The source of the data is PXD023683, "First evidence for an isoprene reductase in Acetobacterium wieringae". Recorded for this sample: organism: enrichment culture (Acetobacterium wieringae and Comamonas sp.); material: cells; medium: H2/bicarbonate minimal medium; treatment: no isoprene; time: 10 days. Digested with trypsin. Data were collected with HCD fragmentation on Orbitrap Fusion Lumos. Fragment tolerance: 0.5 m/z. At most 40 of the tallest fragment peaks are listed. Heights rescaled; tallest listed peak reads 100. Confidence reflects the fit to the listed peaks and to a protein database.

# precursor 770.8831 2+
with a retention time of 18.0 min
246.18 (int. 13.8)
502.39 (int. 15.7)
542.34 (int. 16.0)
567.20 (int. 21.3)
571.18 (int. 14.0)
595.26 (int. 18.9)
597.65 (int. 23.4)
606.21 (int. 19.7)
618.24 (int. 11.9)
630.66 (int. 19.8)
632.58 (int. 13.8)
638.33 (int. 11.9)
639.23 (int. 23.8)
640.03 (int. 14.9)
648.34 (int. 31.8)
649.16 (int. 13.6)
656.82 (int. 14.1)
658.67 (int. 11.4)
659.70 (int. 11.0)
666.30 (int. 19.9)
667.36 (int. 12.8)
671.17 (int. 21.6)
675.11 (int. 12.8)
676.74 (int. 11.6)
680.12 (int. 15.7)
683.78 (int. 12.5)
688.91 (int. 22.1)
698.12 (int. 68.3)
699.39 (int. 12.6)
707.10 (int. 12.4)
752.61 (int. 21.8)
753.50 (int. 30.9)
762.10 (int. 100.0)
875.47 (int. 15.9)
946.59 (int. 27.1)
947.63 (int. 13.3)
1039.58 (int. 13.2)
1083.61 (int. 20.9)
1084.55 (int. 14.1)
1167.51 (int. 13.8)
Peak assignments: y2 (246.18), y4 (502.39), y7 (875.47), y8 (946.59), y9 (1083.61), y9++ (542.34), b5 (595.26), b6 (666.30), b10 (1167.51), b12++ (698.12), a5 (567.20), a6 (638.33), b6-H2O or b11++ (648.34), p-H2O++ (762.10), y8 isotope (947.63), y9 isotope (1084.55)
Matches:
1) EAEQHAEEDKKVK - almost certain
Formula: C64H105N19O25 | Calculated monoisotopic mass: 1539.7529 Da | Intensity explained: 52% | Bonds covered: 7 of 12 | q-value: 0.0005 | Neutral mass: 1539.752 Da | Residues whose order the peaks leave open: E1-Q4, E7-D9